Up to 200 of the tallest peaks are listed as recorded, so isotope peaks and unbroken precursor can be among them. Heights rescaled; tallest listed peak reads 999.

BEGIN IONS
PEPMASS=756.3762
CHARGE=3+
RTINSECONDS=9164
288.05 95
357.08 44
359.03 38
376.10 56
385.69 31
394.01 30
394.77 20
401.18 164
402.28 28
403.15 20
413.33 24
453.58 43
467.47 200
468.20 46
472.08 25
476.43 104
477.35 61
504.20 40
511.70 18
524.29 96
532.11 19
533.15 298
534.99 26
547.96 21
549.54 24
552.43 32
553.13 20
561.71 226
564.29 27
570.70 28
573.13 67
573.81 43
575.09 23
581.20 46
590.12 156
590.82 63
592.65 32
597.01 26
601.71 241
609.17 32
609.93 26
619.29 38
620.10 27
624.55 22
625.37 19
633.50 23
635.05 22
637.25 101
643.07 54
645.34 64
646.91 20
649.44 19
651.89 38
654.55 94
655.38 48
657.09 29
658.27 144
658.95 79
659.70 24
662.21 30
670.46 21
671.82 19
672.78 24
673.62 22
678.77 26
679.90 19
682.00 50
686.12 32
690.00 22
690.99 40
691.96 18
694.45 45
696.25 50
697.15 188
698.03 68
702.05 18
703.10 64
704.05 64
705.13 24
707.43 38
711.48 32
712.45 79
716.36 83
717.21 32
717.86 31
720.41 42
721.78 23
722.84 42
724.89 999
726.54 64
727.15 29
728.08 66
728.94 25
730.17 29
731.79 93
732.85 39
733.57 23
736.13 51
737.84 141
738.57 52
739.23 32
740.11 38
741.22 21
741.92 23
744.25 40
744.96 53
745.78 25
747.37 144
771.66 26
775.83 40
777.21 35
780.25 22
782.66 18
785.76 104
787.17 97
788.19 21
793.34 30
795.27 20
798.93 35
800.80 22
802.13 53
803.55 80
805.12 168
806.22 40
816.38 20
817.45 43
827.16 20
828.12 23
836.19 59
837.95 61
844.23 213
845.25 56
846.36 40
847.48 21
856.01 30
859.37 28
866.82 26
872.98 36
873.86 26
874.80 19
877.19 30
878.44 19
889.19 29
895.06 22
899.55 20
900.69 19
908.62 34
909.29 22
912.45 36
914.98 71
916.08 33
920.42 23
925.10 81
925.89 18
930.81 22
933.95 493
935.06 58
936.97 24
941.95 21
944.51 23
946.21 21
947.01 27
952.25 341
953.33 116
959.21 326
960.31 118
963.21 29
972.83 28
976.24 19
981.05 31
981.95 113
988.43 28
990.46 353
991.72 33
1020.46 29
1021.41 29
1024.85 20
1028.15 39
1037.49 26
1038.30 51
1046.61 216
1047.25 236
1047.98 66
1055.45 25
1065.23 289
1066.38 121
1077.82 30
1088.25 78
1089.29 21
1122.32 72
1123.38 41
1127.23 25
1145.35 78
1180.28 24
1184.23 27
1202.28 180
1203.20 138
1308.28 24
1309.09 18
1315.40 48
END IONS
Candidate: [+229.1629]-STNGDTFLGGEDFD[-18.0106]QALLR
Probability: 0.85
Modified residues: a TMT 6/10/11-plex tag on the N-terminus and dehydration on D14
Explained intensity: 42%
Organism: Homo sapiens
Neutral mass: 2266.107 Da
Order not fixed by the main ion series: S1-N3, G4-T6, D14-Q15
Peak annotations: 288.05 is y2 | 401.18 is y3 | 472.08 is y4 | 697.15 is y6 | 844.23 is y7 | 959.21 is y8 | 1145.35 is y10 | 1202.28 is y11 | 601.71 is y11^2 | 1315.40 is y12 | 658.27 is y12^2 | 731.79 is y13^2 | 532.11 is b3 | 805.12 is b6 | 952.25 is b7 | 1065.23 is b8 | 533.15 is b8^2 | 1122.32 is b9 | 561.71 is b9^2 | 590.12 is b10^2 | 654.55 is b11^2 | 785.76 is b13^2 | 933.95 is b16^2 | 990.46 is b17^2 | 1046.61 is b18^2 | 787.17 is b6-H2O | 402.28 is y3 isotope | 698.03 is y6 isotope | 806.22 is b6 isotope | 845.25 is y7 isotope | 953.33 is b7 isotope | 960.31 is y8 isotope | 1066.38 is b8 isotope | 1123.38 is b9 isotope | 1203.20 is y11 isotope

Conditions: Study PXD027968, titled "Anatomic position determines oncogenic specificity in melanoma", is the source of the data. The sample originates from Homo sapiens. The sample: strain: WM3918; material: melanoma cells; genotype: CRKL overexpression; extract: anti-V5 immunoprecipitation; multiplexed groups: V5-tagged CRKL bait (6 replicates) and untagged CRKL control (5 replicates). Proteins were cut into peptides with trypsin. Run on Orbitrap Fusion Lumos, fragmented with CID. MS2 resolution: low (0.5 m/z tolerance).